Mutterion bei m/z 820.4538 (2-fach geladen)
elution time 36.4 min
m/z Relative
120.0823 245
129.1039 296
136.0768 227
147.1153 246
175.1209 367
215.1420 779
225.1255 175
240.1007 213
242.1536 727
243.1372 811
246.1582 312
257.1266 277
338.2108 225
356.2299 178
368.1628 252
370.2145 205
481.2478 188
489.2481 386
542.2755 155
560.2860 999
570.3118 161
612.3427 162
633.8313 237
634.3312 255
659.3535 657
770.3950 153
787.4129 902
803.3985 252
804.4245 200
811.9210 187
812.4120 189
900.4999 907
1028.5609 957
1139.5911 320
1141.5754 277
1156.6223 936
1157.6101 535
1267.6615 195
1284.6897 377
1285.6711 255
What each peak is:
ion	m/z
y5	560.2860
y9	1028.5609
y10	1156.6223
y8	900.4999
y7	787.4129
b2	243.1372
a2	215.1420
int LQ	242.1536
y6	659.3535
y4	489.2481
y11	1284.6897
y1	175.1209
y10-NH3	1139.5911
y2	246.1582
int QQ	257.1266
y11-NH3^2	634.3312
b3-H2O	338.2108
int LQQ	370.2145
y11-NH3	1267.6615
b2-H2O	225.1255
b5	612.3427
y5-H2O	542.2755
y7-NH3	770.3950
First choice: EILQQQLQVANEAR [99%]
Mods: none
Molecular formula: C69H118N22O24
Calculated monoisotopic mass: 1638.8689 Da
Explained intensity: 73%
Cleavages seen: 11 of 13
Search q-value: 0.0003
Protein: Nuclear mitotic apparatus protein 1 (NUMA1, Q14980)
Residues: 618-631
Protein's organism: Homo sapiens
Measured neutral mass: 1638.893 Da

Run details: Sampled organism(s): Homo sapiens. Digestion: trypsin. Which instrument and fragmentation? Q Exactive and HCD.